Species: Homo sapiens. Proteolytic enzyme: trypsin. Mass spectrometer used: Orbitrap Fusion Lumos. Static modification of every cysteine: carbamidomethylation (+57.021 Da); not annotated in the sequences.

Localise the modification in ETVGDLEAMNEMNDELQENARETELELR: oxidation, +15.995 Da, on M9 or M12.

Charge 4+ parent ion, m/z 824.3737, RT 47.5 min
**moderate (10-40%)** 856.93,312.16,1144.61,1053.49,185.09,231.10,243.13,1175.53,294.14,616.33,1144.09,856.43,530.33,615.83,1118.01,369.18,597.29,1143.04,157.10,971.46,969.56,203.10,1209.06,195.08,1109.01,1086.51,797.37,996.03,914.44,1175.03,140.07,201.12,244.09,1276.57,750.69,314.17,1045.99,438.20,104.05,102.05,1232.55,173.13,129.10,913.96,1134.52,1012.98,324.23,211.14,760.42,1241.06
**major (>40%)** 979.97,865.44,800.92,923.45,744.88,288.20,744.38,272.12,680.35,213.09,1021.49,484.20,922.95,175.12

The modification is on M12: ETVGDLEAMNEM[+15.9949]NDELQENARETELELR. It is M12, and not M9, that fits y17^2 at 1053.49, y18^2 at 1118.01 and y19^2 at 1175.03.

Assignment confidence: 99%
Ions assigned: 102.05 = a1, 104.05 = Imm-M, 129.10 = VG-CO internal, 157.10 = VG internal, 173.13 = TV-CO internal, 175.12 = y1, 201.12 = TV internal, 203.10 = a2, 213.09 = b2-H2O, 231.10 = b2, 243.13 = LE internal, 244.09 = NE internal, 272.12 = VGD internal, 288.20 = y2, 312.16 = b3-H2O, 314.17 = LEA internal, 369.18 = b4-H2O, 484.20 = b5-H2O, 530.33 = y4, 597.29 = b6-H2O, 615.83 = y10^2, 616.33 = y10^2 13C, 680.35 = y11^2, 744.38 = y12^2, 744.88 = y12^2 13C, 760.42 = y6, 797.37 = b8-H2O, 800.92 = y13^2, 856.43 = y14-H2O^2, 856.93 = y14-NH3^2, 865.44 = y14^2, 914.44 = y15-NH3^2, 922.95 = y15^2, 923.45 = y15^2 13C, 971.46 = y16-NH3^2, 979.97 = y16^2, 1021.49 = y17-CH4SO^2, 1053.49 = y17^2, 1109.01 = y18-H2O^2, 1118.01 = y18^2, 1143.04 = y19-CH4SO^2, 1175.03 = y19^2, 1175.53 = y19^2 13C